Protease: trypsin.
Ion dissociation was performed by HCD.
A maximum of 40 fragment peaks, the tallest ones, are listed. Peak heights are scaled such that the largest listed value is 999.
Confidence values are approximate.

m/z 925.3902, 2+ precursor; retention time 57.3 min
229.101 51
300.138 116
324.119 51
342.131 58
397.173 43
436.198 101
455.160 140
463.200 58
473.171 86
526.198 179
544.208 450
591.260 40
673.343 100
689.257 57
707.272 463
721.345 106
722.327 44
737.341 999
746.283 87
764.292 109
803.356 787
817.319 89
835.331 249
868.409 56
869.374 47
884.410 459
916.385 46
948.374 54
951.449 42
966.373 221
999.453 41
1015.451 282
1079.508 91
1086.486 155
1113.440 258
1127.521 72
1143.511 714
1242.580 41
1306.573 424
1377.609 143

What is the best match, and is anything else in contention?
EDPMAYGAMFPGFGGM[Oxidation]R (confidence 0.99)

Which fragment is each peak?
internal PM (229.10), internal PMA (300.14), b3-H2O (324.12), b3 (342.13), y4 (436.20), b4-H2O (455.16), internal PMAY (463.20), b4 (473.17), b5-H2O (526.20), b5 (544.21), internal PMAYGA (591.26), y7-CH4SO (673.34), b6-H2O (689.26), b6 (707.27), y7 (737.34), b7-H2O (746.28), b7 (764.29), y15++ (803.36), b8-H2O (817.32), b8 (835.33), y8 (884.41), p-H2O++ (916.39), y9-CH4SO (951.45), b9 (966.37), y9 (1015.45), y11-CH4SO (1079.51), y10 (1086.49), b10 (1113.44), y11 (1143.51), y12-CH4SO (1242.58), y12 (1306.57), y13 (1377.61)

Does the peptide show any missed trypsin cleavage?
None.

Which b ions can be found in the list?
b3, b4, b5, b6, b7, b8, b9 and b10.

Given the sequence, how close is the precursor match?
Calc. m/z 925.3890, error +1.4 ppm.

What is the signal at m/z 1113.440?
That's b10 at m/z 1113.440, in other words the first 10 residues (EDPMAYGAMF), charge 1+.